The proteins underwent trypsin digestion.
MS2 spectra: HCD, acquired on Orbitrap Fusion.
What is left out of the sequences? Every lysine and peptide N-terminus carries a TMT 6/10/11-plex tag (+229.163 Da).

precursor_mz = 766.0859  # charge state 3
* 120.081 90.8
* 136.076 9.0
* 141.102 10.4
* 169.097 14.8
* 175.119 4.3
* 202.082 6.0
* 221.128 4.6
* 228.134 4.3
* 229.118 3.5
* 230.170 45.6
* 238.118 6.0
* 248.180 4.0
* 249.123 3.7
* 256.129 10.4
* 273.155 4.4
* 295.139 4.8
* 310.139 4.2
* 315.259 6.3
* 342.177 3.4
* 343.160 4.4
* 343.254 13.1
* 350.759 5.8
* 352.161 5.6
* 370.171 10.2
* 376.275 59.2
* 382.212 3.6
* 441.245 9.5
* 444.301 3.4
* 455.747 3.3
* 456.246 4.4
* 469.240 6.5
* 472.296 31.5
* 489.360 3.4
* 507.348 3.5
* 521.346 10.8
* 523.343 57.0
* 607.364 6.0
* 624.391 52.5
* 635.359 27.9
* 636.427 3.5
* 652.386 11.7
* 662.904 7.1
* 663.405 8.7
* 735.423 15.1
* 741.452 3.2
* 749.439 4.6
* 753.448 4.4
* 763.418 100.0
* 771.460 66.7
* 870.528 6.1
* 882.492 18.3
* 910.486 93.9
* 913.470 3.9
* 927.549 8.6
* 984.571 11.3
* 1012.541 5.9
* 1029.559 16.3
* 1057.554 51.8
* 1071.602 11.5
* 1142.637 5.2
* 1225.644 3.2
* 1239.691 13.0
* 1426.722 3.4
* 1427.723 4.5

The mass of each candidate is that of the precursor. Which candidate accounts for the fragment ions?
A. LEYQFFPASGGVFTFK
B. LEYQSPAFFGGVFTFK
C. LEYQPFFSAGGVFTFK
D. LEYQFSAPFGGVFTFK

Option: A; peptide: LEYQFFPASGGVFTFK. Matched b and y ions: 18 for A, 12 for B, 13 for C and 13 for D.

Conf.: 0.99
Interpreted peaks: 120.081 (imm. F); 136.076 (imm. Y); 141.102 (internal-PA-CO); 169.097 (internal-PA); 202.082 (internal-SGG); 221.128 (internal-FT-CO); 230.170 (whole tag); 238.118 (internal-PAS-H2O); 249.123 (internal-FT); 256.129 (internal-PAS); 315.259 (a1); 343.254 (b1); 370.171 (internal-PASGG); 376.275 (y1); 444.301 (a2); 469.240 (internal-PASGGV); 472.296 (b2); 523.343 (y2); 607.364 (a3); 624.391 (y3); 635.359 (b3); 735.423 (a4); 753.448 (y4-H2O); 763.418 (b4); 771.460 (y4); 870.528 (y5); 882.492 (a5); 910.486 (b5); 927.549 (y6); 984.571 (y7); 1029.559 (a6); 1057.554 (b6); 1071.602 (y8); 1142.637 (y9); 1225.644 (b8); 1239.691 (y10); 1426.722 (b11); 1427.723 (b11 13C)